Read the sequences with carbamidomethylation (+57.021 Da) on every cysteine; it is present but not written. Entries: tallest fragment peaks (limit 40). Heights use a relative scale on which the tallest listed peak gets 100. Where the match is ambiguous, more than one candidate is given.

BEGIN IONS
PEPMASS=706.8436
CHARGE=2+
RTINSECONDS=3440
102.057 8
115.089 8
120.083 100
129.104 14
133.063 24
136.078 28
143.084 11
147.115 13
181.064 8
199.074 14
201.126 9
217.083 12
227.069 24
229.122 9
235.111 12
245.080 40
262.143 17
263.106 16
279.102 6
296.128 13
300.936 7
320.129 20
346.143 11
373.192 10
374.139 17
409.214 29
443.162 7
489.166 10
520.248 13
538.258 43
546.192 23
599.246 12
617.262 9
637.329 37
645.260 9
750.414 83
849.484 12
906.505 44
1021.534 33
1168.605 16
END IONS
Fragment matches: 102.06 a1, 120.08 imm F, 129.10 y1-H2O, 147.12 y1, 201.13 int. VE-CO, 217.08 a2, 227.07 b2-H2O, 229.12 int. VE, 235.11 int. DF-CO, 245.08 b2, 262.14 y2, 263.11 int. DF, 320.13 int. FDG, 374.14 b3-H2O, 409.21 y3, 489.17 b4-H2O, 520.25 y4-H2O, 538.26 y4, 546.19 b5-H2O, 637.33 y5, 645.26 b6-H2O, 750.41 y6, 849.48 y7, 906.51 y8, 1021.53 y9, 1168.61 y10
First choice: EDFDGVLVEFDK - 99%
Mods: none
Mass error: +15.5 ppm
Explained intensity: 80%
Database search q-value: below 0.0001
Protein: Probable endonuclease 4 (nfo, A0A2R8A0M5)
Position in protein: 192-203
Taxon: Carnobacterium divergens
Observed mass: 1411.673 Da

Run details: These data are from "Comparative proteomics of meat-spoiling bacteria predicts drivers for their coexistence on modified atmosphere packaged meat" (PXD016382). Conditions of this sample: material: bacterial cells; medium: meat simulation medium; time: exponential growth phase. Proteolysis: trypsin. Recorded with HCD fragmentation (instrument: Q Exactive HF-X).